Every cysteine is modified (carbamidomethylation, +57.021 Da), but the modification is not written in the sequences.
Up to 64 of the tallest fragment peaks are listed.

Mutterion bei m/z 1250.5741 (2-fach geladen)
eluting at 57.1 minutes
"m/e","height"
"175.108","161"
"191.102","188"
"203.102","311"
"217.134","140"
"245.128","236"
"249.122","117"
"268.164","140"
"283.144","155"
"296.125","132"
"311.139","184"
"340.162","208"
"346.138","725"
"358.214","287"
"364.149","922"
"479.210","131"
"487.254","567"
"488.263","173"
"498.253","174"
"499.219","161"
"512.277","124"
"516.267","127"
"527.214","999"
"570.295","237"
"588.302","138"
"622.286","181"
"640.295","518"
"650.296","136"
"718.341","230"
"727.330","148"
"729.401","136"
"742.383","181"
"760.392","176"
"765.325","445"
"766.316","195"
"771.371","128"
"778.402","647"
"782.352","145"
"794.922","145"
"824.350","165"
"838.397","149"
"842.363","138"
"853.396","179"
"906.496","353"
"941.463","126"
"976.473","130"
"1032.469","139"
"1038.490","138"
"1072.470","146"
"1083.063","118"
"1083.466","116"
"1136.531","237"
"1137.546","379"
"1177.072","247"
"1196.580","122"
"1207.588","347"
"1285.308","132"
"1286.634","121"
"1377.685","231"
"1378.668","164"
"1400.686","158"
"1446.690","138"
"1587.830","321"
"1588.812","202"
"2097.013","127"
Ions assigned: 191.102 [y2 +TA], 778.402 [y7], 941.463 [y8 +Y], 364.149 [b3 +DTF], 527.214 [b4 +Y], 640.295 [b5 +I], 727.330 [b6 +S], 842.363 [b7 +D], 1038.490 [b9 +PV], 1137.546 [b10 +V], 516.267 [y5-H2O], 760.392 [y7-H2O], 346.138 [b3-H2O], 622.286 [b5-H2O], 824.350 [b7-H2O], 499.219 [a4], 358.214 [internal PFL], 479.210 [internal YISD], 487.254 [internal PFLE], 588.302 [internal PFLET]
Rank 1: DTFYISDPVVGYSDYPFLETTA
Confidence in the match: probable
Modifications: none
Chemical formula: C117H162N22O39
Calculated monoisotopic mass: 2499.1370 Da
Explained intensity: 46%
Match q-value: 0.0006
Observed mass: 2499.134 Da
Order not shown by the fragments: D1-F3, P8-V9, G11-D14, P16-T20, T21-A22

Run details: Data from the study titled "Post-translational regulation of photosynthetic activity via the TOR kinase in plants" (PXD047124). The material is from Nicotiana benthamiana. Experimental condition: material: leaf; treatment: biotin labelling; time: 30 min; extract: streptavidin enrichment of biotinylated proteins. Enzyme: trypsin. Mass spectrometer: Q Exactive. Fragmentation method: HCD.